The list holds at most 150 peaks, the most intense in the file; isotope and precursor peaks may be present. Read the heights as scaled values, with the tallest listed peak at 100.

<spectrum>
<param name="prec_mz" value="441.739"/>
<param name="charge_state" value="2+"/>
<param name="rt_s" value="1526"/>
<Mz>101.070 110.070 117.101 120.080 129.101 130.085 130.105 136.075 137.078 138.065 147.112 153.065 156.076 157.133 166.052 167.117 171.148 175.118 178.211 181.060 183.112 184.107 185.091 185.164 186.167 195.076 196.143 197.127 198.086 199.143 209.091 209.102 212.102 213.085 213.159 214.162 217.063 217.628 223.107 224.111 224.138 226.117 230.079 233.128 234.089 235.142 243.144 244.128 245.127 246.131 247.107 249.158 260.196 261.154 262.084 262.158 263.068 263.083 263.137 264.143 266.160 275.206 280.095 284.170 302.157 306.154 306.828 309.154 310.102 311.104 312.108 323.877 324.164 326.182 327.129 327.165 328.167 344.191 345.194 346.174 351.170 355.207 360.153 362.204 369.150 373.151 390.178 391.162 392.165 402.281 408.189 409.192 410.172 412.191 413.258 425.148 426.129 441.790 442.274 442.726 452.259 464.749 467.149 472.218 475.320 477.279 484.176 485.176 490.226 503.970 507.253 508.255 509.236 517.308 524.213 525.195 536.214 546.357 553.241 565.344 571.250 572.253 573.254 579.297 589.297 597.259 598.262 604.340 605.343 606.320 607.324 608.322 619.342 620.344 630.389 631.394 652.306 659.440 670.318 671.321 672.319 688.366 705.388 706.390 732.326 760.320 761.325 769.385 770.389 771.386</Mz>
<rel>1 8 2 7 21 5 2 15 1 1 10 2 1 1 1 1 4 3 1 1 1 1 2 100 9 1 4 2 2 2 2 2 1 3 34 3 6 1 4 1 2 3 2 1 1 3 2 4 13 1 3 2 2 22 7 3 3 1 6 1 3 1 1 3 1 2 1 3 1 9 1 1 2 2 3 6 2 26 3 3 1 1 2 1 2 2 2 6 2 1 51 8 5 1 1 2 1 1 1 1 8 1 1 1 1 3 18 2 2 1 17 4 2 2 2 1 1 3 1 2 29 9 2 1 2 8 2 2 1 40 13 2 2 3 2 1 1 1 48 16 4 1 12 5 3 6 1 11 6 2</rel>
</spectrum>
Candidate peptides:
1) IVVFM(+31.99)NK (90%)
Chemical formula: C40H67N9O11S
Calculated mass: 881.4681 Da
Protein: Elongation factor Tu (tuf, A5FIJ9)
Protein positions: 131-137
Protein's organism: Flavobacterium johnsoniae
Measured neutral mass: 881.463 Da
Annotated peaks: 120.080 -> imm(F), 129.101 -> y1-H2O, 130.085 -> y1-NH3, 130.105 -> y1-H2O M+1, 147.112 -> y1, 185.164 -> a2, 186.167 -> a2 M+1, 213.159 -> b2, 214.162 -> b2 M+1, 243.144 -> y2-H2O, 244.128 -> y2-NH3, 261.154 -> y2, 262.158 -> y2 M+1, 410.172 -> int(VFM(+31.99)), 425.148 -> int(FM(+31.99)N), 509.236 -> int(VVFM(+31.99)), 524.213 -> int(VFM(+31.99)N), 553.241 -> y4-H2O, 571.250 -> y4, 572.253 -> y4 M+1, 573.254 -> y4 M+2, 670.318 -> y5, 671.321 -> y5 M+1, 672.319 -> y5 M+2, 769.385 -> y6, 770.389 -> y6 M+1, 771.386 -> y6 M+2

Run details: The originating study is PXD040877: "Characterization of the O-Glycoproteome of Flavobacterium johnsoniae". The sample derives from Flavobacterium johnsoniae UW101. Recorded for this sample: strain: UW101; material: soluble fraction; extract: SDS-PAGE gel bands, trypsin digest. Proteolytic enzyme: trypsin. Instrument | Orbitrap Fusion Lumos.